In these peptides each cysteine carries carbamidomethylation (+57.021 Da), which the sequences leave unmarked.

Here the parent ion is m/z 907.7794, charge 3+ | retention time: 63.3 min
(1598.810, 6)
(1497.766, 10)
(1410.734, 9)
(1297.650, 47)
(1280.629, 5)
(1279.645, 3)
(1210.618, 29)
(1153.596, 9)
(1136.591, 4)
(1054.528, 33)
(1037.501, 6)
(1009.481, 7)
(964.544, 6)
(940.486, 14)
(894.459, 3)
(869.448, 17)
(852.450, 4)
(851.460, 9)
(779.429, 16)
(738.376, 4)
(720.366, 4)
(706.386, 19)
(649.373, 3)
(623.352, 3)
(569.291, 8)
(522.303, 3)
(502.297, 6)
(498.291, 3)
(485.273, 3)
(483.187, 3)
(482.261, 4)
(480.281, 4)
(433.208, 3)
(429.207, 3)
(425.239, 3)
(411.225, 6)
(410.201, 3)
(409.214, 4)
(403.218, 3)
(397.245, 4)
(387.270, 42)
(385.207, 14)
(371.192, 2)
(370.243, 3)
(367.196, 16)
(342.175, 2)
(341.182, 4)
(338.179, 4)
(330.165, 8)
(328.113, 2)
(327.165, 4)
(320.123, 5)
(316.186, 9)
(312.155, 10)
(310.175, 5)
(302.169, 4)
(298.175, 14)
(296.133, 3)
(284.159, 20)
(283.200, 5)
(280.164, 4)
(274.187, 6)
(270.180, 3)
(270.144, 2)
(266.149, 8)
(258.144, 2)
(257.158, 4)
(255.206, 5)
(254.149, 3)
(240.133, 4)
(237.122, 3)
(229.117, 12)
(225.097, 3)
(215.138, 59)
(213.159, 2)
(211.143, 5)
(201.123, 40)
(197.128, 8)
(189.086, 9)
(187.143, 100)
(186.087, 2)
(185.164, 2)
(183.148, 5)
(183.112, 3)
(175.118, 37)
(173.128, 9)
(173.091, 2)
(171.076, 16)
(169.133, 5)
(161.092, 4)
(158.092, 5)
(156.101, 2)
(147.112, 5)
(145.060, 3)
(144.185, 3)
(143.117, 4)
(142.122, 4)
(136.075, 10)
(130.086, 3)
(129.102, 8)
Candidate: DITLASHLIGDM(ox)SGATIDDPLSATYK (98%)
Precursor error: -1.9 ppm
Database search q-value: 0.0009
Precursor neutral mass: 2720.316 Da
Residues whose order the peaks leave open: D1-I2, L4-H7, G10-D11, M12-I17, P20-L21
Marked peaks:
- 129.10: y1-H2O
- 130.09: y1-NH3
- 136.08: imm Y
- 147.11: y1
- 201.12: a2
- 229.12: b2
- 302.17: a3
- 310.18: y2
- 312.16: b3-H2O
- 330.17: b3
- 411.23: y3
- 425.24: b4-H2O
- 482.26: y4
- 569.29: y5
- 720.37: b7-H2O
- 738.38: b7
- 779.43: y7
- 851.46: b8
- 894.46: y8
- 964.54: b9
- 1009.48: y9
- 1136.59: b11
Probable second peptide in the scan: TLTSLSGVNAYGFDLVR/2 at m/z 906.98, with y1 175.12, b2 215.14, y2 274.19, b3 316.19, y3 387.27, b4 403.22, y4 502.30, y6 706.39, y7 869.45, y8 940.49, y9 1054.53, y10 1153.60, y11 1210.62, y12 1297.65, y13 1410.73, y14 1497.77, y15 1598.81

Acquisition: Digestion of the proteins employed trypsin. MS2 fragmentation method: HCD.